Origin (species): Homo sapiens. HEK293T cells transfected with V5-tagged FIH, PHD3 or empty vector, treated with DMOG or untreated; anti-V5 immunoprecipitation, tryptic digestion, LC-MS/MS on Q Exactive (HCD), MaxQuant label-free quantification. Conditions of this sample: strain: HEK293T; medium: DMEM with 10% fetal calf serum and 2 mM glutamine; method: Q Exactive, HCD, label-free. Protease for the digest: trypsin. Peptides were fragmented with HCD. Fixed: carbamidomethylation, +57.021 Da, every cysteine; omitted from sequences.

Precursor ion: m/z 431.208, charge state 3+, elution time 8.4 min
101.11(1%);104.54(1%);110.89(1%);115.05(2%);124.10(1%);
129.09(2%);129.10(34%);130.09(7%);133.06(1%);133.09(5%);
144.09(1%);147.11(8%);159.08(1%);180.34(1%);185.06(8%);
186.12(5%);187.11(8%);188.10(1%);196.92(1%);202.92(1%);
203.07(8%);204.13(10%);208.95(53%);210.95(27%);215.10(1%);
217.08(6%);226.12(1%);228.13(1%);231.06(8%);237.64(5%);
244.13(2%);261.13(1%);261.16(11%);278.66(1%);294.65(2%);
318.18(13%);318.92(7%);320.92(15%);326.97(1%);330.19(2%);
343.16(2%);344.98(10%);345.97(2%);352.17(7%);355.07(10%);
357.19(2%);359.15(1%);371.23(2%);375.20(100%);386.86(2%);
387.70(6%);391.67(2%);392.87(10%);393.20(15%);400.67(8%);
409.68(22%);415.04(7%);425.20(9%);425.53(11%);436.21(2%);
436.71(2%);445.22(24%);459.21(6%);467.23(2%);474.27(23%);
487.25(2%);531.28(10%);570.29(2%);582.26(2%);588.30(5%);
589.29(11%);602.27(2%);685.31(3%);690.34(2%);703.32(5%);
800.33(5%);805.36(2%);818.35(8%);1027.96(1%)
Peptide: DDKKDTDVGGGGK, probability 99%
PTMs: none
Chemical formula: C51H86N16O23
Intensity explained: 60%
Species: Homo sapiens
Neutral mass: 1290.602 Da
Order not fixed by the main ion series: none
Explained peaks:
101.11: K immonium
115.05: internal-GG
129.10: y1-H2O
130.09: y1-NH3
147.11: y1
186.12: y2-H2O
187.11: y2-NH3
188.10: y5++
203.07: a2
204.13: y2
215.10: internal-DV
217.08: internal-DT
231.06: b2
237.64: y6++
244.13: b4++
261.16: y3
318.18: y4
343.16: b6-H2O++
352.17: b6++
359.15: b3
375.20: y5
400.67: b7-H2O++
409.68: b7++
425.20: precursor-H2O+++
425.53: precursor-NH3+++
459.21: b8++
467.23: y10++
474.27: y6
487.25: b4
531.28: y11++
589.29: y7
602.27: b5
685.31: b6-H2O
690.34: y8
703.32: b6
800.33: b7-H2O
805.36: y9
818.35: b7